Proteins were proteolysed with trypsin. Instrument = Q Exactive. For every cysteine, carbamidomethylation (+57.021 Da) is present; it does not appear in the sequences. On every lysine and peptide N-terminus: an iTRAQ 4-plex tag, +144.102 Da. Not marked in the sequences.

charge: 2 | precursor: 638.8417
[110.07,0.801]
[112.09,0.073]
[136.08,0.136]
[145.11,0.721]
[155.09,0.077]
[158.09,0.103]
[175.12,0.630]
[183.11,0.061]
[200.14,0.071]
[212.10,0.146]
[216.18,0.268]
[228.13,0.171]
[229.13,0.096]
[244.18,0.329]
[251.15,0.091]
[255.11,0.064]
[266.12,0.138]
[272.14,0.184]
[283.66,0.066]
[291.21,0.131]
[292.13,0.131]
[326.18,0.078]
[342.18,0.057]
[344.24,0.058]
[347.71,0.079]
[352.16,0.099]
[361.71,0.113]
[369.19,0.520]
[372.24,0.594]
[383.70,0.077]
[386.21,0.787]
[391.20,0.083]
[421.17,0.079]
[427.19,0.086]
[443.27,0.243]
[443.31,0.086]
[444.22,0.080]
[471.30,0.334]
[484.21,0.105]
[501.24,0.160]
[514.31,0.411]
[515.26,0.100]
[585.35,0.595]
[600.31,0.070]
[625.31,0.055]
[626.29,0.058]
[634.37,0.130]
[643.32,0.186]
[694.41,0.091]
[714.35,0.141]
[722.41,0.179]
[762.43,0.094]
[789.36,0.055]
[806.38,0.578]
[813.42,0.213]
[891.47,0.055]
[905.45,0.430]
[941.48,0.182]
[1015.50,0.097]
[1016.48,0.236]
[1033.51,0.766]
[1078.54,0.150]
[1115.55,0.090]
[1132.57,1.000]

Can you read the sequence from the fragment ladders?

Since the precursor at m/z 638.8417 has charge 2+, its neutral mass is 1275.669 Da.

Take water plus a proton (19.018) as the start and read the y series from the C-terminus:
y1 175.12: +156.10 = R
y3 386.21: +211.09 = a gap that fits N + P (order open)
y4 515.26: +129.05 = E
y5 643.32: +128.06 = Q
y6 806.38: +163.06 = Y
y7 905.45: +99.07 = V
y8 1033.51: +128.06 = Q
Remainder from the last y ion to MH+: 243.17 = V with the terminal +144.10

b series, reading in from the N-terminus, initial value a proton (1.007):
b1 244.18: +243.17 = V with the terminal +144.10
b2 372.24: +128.06 = Q
b3 471.30: +99.06 = V
b4 634.37: +163.07 = Y
b5 762.43: +128.06 = Q
b6 891.47: +129.04 = E
Last b -> MH+ - H2O (whole peptide): 367.20 = a gap that this step does not resolve

Reading, N- to C-terminus: VQVYQE[gap 211.09]R (unresolved stretches are given as masses).

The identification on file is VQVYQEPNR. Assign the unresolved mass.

211.09: PN, 211.096 by calculation
Its calculated mass is 1275.669 Da, and the precursor gives 1275.669.

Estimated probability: 99%
Ion assignments: y1 +R at 175.12, y3 +PN at 386.21, y4 +E at 515.26, y5 +Q at 643.32, y6 +Y at 806.38, y7 +V at 905.45, y8 +Q at 1033.51, b1 +V at 244.18, b2 +Q at 372.24, b3 +V at 471.30, b4 +Y at 634.37, b5 +Q at 762.43, b6 +E at 891.47, y1-NH3 at 158.09, y2-NH3 at 272.14, y3-NH3 at 369.19, y5-H2O at 625.31, y5-NH3 at 626.29, y6-NH3 at 789.36, y7-H2O++ at 444.22, y8-H2O at 1015.50, y8-NH3 at 1016.48, a1 at 216.18, a2 at 344.24, a3 at 443.31, int(QV-CO) at 200.14, int(PN) at 212.10, int(QV) at 228.13, int(YQ) at 292.13, int(QVY) at 391.20, int(YQE) at 421.17, Imm-R-NH3 at 112.09, Imm-Y at 136.08, intact tag at 145.11